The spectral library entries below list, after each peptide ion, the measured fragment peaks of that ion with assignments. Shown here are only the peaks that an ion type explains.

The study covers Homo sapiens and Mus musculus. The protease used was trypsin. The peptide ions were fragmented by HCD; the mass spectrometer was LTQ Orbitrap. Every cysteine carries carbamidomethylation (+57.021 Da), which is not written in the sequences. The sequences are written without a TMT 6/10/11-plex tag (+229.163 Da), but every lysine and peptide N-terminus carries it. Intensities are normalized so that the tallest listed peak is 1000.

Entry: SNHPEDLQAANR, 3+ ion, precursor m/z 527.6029
110.07|497 (imm(H))
158.09|63 (y1-NH3)
175.12|245 (y1)
199.11|313 (int(PE-CO))
227.10|198 (int(PE))
230.17|171 (intact tag)
272.13|122 (y2-NH3)
284.66|88 (b3++)
289.21|49 (a1)
317.20|285 (b1)
342.13|436 (int(PED))
343.17|50 (y3-NH3)
357.18|56 (int(DLQ))
360.20|94 (y3)
397.70|69 (b5++)
403.25|291 (a2)
413.23|95 (b2-H2O)
431.24|1000 (b2)
455.22|349 (b6++)
540.31|751 (a3)
542.27|122 (y5-NH3)
551.28|104 (b3-NH3)
559.29|225 (y5)
568.30|594 (b3)
672.38|436 (y6)
787.40|382 (y7)
898.44|109 (y8-H2O)
916.45|331 (y8)
1013.50|210 (y9)
Probability: 99%